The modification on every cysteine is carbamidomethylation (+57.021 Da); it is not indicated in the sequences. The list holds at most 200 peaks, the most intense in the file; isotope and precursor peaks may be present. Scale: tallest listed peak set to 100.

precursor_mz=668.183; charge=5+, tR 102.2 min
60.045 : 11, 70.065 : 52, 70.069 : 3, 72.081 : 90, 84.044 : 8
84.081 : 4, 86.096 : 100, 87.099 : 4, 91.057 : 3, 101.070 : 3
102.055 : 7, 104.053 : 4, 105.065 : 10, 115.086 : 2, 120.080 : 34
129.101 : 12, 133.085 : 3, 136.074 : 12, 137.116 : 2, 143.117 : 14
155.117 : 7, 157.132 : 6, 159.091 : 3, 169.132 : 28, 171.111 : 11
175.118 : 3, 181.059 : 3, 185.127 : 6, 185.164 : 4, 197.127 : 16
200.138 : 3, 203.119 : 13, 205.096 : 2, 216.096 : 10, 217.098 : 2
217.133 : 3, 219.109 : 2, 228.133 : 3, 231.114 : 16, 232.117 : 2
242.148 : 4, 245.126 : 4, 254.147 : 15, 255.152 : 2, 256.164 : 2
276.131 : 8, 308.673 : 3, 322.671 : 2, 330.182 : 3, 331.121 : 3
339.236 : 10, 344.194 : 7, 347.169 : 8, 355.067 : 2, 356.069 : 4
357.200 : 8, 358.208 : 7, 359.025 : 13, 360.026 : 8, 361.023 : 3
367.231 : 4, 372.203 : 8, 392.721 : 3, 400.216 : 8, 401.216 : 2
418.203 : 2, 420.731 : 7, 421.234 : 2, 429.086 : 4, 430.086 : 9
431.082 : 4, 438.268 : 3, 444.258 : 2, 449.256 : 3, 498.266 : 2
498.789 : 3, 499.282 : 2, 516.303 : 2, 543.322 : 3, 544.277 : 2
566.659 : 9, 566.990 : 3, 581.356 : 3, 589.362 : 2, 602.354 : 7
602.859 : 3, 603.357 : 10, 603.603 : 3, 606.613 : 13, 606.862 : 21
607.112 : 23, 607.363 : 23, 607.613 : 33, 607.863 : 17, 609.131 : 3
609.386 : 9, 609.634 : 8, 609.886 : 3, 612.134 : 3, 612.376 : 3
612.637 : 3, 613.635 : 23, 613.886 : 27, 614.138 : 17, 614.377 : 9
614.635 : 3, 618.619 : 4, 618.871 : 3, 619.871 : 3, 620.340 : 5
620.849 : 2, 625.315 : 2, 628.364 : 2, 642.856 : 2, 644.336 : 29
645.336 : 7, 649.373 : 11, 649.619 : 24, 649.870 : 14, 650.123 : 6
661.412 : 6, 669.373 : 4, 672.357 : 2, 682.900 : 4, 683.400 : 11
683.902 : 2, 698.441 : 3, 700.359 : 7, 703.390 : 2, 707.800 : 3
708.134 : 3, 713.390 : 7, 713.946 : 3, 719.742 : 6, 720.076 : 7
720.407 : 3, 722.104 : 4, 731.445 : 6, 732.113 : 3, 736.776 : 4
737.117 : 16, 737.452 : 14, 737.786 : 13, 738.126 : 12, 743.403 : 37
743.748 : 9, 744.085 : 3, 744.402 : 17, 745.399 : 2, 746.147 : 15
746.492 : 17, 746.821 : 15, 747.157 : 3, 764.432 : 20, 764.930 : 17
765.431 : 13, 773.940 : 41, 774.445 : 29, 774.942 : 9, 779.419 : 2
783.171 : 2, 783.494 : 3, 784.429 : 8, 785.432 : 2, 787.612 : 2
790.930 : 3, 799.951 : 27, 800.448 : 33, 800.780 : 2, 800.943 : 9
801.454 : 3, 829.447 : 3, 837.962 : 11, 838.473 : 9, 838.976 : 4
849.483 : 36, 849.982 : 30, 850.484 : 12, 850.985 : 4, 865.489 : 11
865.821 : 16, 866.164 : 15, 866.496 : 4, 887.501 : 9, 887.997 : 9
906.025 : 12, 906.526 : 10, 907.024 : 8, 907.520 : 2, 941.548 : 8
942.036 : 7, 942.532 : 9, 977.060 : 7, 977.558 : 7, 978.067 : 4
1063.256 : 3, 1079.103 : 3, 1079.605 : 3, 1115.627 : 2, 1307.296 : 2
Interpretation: AKEAPFVPVGIAGFAAIVAYGLYKLKSRGNTK [90%]
Modifications: none
Chemical formula: C157H250N40O40
Share of listed intensity explained: 46%
Bonds covered: 13 of 31
Source protein: HIG1 domain family member 1A, mitochondrial (HIGD1A, Q9Y241)
Protein positions: 24-55
Species: Homo sapiens
Residues the ladder does not order: A1-K2, E3-A4, P5-F6, V9-A12, G13-F14, G21-K32
Identified fragments: imm. S 60.045, imm. P 70.065, imm. V 72.081, imm. E-H2O 84.044, imm. K-NH3 84.081, imm. L/I 86.096, imm. L/I isotope 87.099, imm. E 102.055, imm. F 120.080, y1-H2O+ 129.101, imm. Y 136.074, b2+ 200.138, int(GIA) 242.148, int(PVG) 254.147, int(PVG) isotope 255.152, int(AAI) 256.164, int(AGF) 276.131, b6++ 322.671, y3-H2O+ 344.194, int(AGFA) 347.169, int(PVGI) 367.231, b7++ 372.203, b4+ 400.216, b4+ isotope 401.216, b8++ 420.731, b8++ isotope 421.234, int(PVGIA) 438.268, y15+++ 566.659, y15+++ isotope 566.990, b6+ 644.336, b6+ isotope 645.336, y12++ 682.900, y20+++ 719.742, y20+++ isotope 720.076, y20+++ 2nd isotope 720.407, b7+ 743.403, b7+ isotope 744.402, b7+ 2nd isotope 745.399, y13++ 764.432, y13++ isotope 764.930, y13++ 2nd isotope 765.431, y14++ 799.951, y14++ isotope 800.448, y14++ 2nd isotope 800.943, y15++ 849.483, y15++ isotope 849.982, y15++ 2nd isotope 850.484, y15++ 3rd isotope 850.985, y25+++ 865.489, y25+++ isotope 865.821, y25+++ 2nd isotope 866.164, y25+++ 3rd isotope 866.496, y16++ 906.025, y16++ isotope 906.526, y16++ 2nd isotope 907.024, y16++ 3rd isotope 907.520, y17++ 941.548, y18++ 977.060, y18++ isotope 977.558, y18++ 2nd isotope 978.067, y20++ 1079.103, y20++ isotope 1079.605

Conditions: The sample was prepared from Homo sapiens. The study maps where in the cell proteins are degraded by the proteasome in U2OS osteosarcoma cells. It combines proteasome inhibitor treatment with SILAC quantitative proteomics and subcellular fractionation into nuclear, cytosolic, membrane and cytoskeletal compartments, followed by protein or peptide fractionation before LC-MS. Recorded for this sample: strain: U2OS; material: cells; method: SILAC labelling, Q Exactive. The protein sample was treated with trypsin for digestion. For these spectra the fragmentation method was HCD.